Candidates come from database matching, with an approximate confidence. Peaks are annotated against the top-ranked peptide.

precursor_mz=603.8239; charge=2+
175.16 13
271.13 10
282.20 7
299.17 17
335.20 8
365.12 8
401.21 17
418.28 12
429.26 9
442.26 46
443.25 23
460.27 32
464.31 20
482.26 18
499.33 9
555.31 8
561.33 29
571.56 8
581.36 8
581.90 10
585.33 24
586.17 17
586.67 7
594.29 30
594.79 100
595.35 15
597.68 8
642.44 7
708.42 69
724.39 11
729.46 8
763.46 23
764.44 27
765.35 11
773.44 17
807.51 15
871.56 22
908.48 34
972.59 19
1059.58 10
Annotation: 175.16: y1 +R; 460.27: y4 +PST; 561.33: y5 +T; 708.42: y6 +F; 807.51: y7 +V; 908.48: y8 +T; 299.17: b3 +QGI; 499.33: b5 +TV; 442.26: y4-H2O; 282.20: b3-NH3; 482.26: b5-NH3; 729.46: b7-H2O; 271.13: a3; 594.79: parent-H2O++
Assignment: QGITVFTPSTR
Reliability: secure
Mods: none; Formula: C53H87N15O17; Theoretical neutral mass: 1205.6404 Da; Mass error: -6.0 ppm; Explained intensity: 52%; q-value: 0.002; Taxon: Prymnesium parvum; Measured neutral mass: 1205.633 Da

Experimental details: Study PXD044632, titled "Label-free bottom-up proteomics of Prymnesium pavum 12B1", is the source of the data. Source organism: Prymnesium parvum. The sample: strain: 12B1; material: lyophilized cell pellet; extract: tryptic peptides (urea/SDS lysate). Proteins were cut into peptides with trypsin. Spectra from Orbitrap Fusion, fragmentation method CID. Fragment m/z values are accurate only to about 0.5.